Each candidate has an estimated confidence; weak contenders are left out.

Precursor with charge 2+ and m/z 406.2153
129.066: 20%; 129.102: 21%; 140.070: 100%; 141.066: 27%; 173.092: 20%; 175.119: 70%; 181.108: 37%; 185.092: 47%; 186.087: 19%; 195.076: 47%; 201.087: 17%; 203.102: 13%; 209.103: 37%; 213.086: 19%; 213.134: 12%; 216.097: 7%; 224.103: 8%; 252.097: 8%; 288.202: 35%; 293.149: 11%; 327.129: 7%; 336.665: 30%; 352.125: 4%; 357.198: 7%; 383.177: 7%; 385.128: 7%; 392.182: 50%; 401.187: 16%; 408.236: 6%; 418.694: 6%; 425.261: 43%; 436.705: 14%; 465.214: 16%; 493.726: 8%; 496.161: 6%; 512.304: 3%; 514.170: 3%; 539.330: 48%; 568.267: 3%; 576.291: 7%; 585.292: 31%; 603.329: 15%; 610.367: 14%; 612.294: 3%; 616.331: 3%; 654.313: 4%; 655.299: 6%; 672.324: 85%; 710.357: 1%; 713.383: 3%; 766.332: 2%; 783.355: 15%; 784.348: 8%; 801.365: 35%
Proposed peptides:
* HAPAM(+15.99)LR (0.85)
Modified residues: oxidation on M5
Calculated mass: 810.4170 Da
Intensity explained: 23%
Backbone bonds with an ion: 3 of 6
Order taken from the database: H1-A2, P3-M5
Identified fragments:
175.12: y1 +R
288.20: y2 +L
603.33: y5 +PAM(+15.99)
209.10: b2 +HA
539.33: y5-CH4SO
610.37: y6-CH4SO
181.11: a2
Probable co-eluting peptide: ETGGAESC(+57.02)HIR (3+, m/z 406.18): y3 425.26, y4 585.29, y5 672.32, y6 801.37

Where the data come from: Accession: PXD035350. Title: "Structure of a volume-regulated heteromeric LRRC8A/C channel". Species listed for the study: Homo sapiens and Mus musculus. Affinity-purified complexes digested with iST kit, heavy peptides spiked in; nanoUPLC C18 column, 60 min gradient, Orbitrap Exploris 480 in PRM mode and DDA. Digest: trypsin. What were the spectra measured on? Orbitrap Exploris 480.